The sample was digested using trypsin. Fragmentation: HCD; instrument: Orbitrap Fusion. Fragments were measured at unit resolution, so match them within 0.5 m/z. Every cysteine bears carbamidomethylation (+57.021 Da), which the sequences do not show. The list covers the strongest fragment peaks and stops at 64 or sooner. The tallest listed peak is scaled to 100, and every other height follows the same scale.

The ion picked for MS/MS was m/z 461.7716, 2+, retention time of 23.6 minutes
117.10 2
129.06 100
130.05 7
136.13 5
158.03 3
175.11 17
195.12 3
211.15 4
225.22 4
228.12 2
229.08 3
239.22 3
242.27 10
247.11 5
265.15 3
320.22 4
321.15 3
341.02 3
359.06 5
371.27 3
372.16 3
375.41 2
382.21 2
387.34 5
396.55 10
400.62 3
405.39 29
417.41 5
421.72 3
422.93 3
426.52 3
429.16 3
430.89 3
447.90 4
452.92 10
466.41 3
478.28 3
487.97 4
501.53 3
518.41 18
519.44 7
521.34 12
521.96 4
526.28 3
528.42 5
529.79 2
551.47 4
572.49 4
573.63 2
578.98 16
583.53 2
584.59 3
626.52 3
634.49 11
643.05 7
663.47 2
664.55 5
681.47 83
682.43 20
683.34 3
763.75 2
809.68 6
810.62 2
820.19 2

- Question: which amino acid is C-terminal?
  Arginine, symbol R.

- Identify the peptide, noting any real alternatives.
  LKYTIER - 0.99

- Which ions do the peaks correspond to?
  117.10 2 ?
129.06 100 ?
130.05 7 ?
136.13 5 imm Y
158.03 3 ?
175.11 17 y(1)
195.12 3 ?
211.15 4 ?
225.22 4 b(2)-NH3
228.12 2 ?
229.08 3 ?
239.22 3 ?
242.27 10 b(2)
247.11 5 ?
265.15 3 ?
320.22 4 ?
321.15 3 ?
341.02 3 ?
359.06 5 ?
371.27 3 ?
372.16 3 ?
375.41 2 ?
382.21 2 ?
387.34 5 b(3)-H2O
396.55 10 y(6)-H2O^2
400.62 3 ?
405.39 29 b(3)
417.41 5 y(3)
421.72 3 ?
422.93 3 ?
426.52 3 ?
429.16 3 ?
430.89 3 ?
447.90 4 ?
452.92 10 precursor-H2O^2
466.41 3 ?
478.28 3 ?
487.97 4 ?
501.53 3 ?
518.41 18 y(4)
519.44 7 y(4) 13C
521.34 12 ?
521.96 4 ?
526.28 3 ?
528.42 5 ?
529.79 2 ?
551.47 4 ?
572.49 4 ?
573.63 2 ?
578.98 16 ?
583.53 2 ?
584.59 3 ?
626.52 3 ?
634.49 11 ?
643.05 7 ?
663.47 2 y(5)-H2O
664.55 5 ?
681.47 83 y(5)
682.43 20 y(5) 13C
683.34 3 ?
763.75 2 ?
809.68 6 ?
810.62 2 ?
820.19 2 ?

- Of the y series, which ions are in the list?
  y1, y3, y4 and y5.